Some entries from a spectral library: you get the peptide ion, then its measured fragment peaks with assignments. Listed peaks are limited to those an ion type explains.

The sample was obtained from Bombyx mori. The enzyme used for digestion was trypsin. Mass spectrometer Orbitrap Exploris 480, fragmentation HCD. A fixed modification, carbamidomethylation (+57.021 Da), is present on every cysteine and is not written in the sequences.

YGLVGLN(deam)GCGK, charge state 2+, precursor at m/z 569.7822
	129.103|999 [y1-H2O]
	130.087|213 [y1-NH3]
	136.076|674 [imm Y]
	147.113|360 [y1]
	204.135|125 [y2]
	221.093|240 [b2]
	334.177|137 [b3]
	364.165|81 [y3]
	421.186|131 [y4]
	536.214|269 [y5]
	706.320|365 [y7]
	805.390|161 [y8]
Conf.: almost certain

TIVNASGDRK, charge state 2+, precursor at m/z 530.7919
	129.103|361 [y1-H2O]
	130.087|167 [y1-NH3]
	147.113|226 [y1]
	187.145|999 [a2]
	214.119|69 [VN internal]
	215.140|444 [b2]
	216.099|89 [ASG internal]
	303.215|76 [y2]
	562.296|177 [y5]
	730.351|77 [y7-NH3]
	747.377|459 [y7]
	846.446|601 [y8]
Conf.: almost certain

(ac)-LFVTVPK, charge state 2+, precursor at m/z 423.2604
	101.107|20 [imm K]
	120.081|121 [imm F]
	128.107|999 [a1]
	129.101|87 [y1-H2O]
	130.086|28 [y1-NH3]
	147.113|88 [y1]
	173.128|26 [VT-CO internal]
	183.114|28 [VT-H2O internal]
	197.129|12 [VP internal]
	201.124|34 [VT internal]
	219.150|50 [FV-CO internal]
	226.156|132 [y2-H2O]
	244.166|920 [y2]
	247.144|45 [FV internal]
	275.176|315 [a2]
	285.161|46 [b2-H2O]
	303.171|153 [b2]
	330.182|93 [FVT-H2O internal]
	343.234|63 [y3]
	348.193|83 [FVT internal]
	402.239|23 [b3]
	444.283|92 [y4]
	485.278|68 [b4-H2O]
	503.288|19 [b4]
	543.351|166 [y5]
	690.422|97 [y6]
Conf.: highly likely